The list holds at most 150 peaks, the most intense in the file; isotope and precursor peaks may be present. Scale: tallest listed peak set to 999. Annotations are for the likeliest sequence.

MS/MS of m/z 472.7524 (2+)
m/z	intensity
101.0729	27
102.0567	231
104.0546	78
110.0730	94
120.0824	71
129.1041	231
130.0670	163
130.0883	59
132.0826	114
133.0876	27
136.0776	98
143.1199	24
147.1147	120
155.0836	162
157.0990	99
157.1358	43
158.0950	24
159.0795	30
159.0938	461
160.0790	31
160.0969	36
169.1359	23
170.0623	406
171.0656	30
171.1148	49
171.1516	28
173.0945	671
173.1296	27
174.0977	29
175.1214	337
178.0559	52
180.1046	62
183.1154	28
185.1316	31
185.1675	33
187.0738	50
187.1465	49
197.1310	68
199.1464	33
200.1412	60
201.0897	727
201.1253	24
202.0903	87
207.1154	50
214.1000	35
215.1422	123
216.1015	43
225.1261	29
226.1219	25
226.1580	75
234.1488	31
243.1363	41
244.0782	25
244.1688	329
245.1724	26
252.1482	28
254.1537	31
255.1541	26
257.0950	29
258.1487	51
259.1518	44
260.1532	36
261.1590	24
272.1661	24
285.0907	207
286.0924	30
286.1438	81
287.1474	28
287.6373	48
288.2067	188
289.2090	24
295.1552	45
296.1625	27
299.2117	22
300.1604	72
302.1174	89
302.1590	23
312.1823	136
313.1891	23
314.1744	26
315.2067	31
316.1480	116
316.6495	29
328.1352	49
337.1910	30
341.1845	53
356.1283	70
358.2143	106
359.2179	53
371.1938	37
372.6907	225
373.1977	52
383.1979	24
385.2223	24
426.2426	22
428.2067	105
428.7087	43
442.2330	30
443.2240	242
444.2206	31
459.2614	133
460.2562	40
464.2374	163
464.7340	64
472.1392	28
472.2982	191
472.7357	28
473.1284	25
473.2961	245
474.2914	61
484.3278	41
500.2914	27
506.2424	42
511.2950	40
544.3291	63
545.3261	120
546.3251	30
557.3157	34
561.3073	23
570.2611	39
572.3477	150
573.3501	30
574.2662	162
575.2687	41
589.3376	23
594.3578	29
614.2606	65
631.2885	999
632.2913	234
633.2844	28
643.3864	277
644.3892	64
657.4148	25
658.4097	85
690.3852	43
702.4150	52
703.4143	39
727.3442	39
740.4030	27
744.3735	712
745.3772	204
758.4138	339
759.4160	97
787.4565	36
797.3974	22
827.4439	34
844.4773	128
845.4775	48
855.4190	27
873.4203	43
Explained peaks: 147.1147 y1 | 244.1688 y2 | 358.2143 y3 | 459.2614 y4 | 572.3477 y5 | 643.3864 y6 | 758.4138 y7 | 302.1174 b2 | 129.1041 y1-H2O | 130.0883 y1-NH3 | 226.1580 y2-H2O | 341.1845 y3-NH3 | 442.2330 y4-NH3 | 740.4030 y7-H2O | 371.1938 y7-NH3++ | 464.2374 precursor-NH3++ | 159.0938 immonium W | 160.0969 immonium W iso1 | 245.1724 y2 iso1 | 359.2179 y3 iso1 | 573.3501 y5 iso1 | 644.3892 y6 iso1 | 759.4160 y7 iso1
Rank 1: WDALTNPK
ID confidence: confident, 99%
Theoretical neutral mass: 943.4763 Da | Precursor mass error: +14.7 ppm | Matched intensity: 21% | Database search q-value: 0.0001 | Stretches of unproven order: none

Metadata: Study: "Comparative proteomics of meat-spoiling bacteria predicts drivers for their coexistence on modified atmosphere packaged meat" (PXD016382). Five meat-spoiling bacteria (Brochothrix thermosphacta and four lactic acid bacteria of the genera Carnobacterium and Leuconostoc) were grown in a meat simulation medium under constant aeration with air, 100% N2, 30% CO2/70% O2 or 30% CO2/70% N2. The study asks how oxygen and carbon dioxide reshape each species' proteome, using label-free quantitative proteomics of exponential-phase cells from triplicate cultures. Digestion of the proteins employed trypsin. Precursors were fragmented using HCD; instrument: Q Exactive HF-X.